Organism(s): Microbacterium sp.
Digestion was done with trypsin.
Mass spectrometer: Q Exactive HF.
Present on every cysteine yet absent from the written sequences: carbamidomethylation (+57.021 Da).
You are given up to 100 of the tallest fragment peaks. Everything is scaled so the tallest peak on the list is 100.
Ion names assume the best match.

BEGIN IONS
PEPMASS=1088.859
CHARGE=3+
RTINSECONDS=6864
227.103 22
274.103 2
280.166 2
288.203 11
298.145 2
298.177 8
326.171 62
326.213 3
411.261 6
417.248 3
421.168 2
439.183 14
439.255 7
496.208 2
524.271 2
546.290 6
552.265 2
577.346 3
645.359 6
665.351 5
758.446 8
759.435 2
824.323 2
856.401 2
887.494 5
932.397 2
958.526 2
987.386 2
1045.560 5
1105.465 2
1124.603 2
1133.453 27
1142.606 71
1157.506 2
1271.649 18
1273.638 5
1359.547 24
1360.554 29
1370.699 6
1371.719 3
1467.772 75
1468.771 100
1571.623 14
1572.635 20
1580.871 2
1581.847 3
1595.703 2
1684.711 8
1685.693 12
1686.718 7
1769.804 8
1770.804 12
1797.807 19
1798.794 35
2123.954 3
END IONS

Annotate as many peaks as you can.
288.203	y2 +LR
417.248	y3 +E
546.290	y4 +E
645.359	y5 +V
758.446	y6 +L
887.494	y7 +E
958.526	y8 +A
1045.560	y9 +S
1142.606	y10 +P
1271.649	y11 +E
1370.699	y12 +V
1467.772	y13 +P
1580.871	y14 +L
274.103	b3 +SDA
1133.453	b9
1359.547	b11 +PE
1571.623	b13 +PD
1684.711	b14 +L
1797.807	b15 +L
1124.603	y10-H2O
1105.465	a9
1769.804	a15
227.103	int PE
326.171	int PDL
439.183	int PEPD
439.255	int PDLL
552.265	int PEPDL
665.351	int PEPDLL
1360.554	b11 isotope
1468.771	y13 isotope
1572.635	b13 isotope
1770.804	a15 isotope

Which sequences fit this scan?
SDADDYRYFPEPDLLPVEPSAELVEELR
P(correct): 99%

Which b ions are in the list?
b3, b9, b11, b13, b14 and b15.

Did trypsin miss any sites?
Missed cleavages: 1; C-terminal to R7.

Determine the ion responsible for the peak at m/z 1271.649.
Peak at m/z 1271.649, assigned y11: the last 11 residues (EPSAELVEELR), charge 1+.